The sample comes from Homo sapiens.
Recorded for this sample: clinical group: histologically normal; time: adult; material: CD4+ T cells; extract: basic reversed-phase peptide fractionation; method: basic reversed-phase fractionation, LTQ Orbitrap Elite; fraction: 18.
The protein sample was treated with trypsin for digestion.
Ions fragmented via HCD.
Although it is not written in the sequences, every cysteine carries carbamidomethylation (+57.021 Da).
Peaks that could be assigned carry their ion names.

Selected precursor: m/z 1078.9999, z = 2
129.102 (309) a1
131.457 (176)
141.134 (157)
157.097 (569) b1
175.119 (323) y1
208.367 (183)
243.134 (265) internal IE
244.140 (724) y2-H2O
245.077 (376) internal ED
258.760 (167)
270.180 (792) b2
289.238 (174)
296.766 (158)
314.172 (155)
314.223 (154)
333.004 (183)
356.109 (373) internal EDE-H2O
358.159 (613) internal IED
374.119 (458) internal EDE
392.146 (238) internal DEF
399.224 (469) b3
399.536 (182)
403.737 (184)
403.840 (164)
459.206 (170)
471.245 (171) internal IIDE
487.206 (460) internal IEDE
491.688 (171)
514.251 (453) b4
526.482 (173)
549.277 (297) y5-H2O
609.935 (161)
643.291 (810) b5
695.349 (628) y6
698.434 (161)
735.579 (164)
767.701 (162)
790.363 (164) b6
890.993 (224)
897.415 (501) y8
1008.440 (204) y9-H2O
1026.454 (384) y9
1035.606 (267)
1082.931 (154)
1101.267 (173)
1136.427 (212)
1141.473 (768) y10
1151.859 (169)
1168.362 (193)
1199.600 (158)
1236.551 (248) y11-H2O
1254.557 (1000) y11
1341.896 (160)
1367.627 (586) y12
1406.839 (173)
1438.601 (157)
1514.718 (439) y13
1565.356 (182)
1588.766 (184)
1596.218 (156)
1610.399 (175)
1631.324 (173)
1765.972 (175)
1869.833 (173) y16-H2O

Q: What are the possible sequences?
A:
* [Carbamyl]-LIEDEFIIDESDQSFASR - 0.99

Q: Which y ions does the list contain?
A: y1, y6, y8, y9, y10, y11, y12 and y13.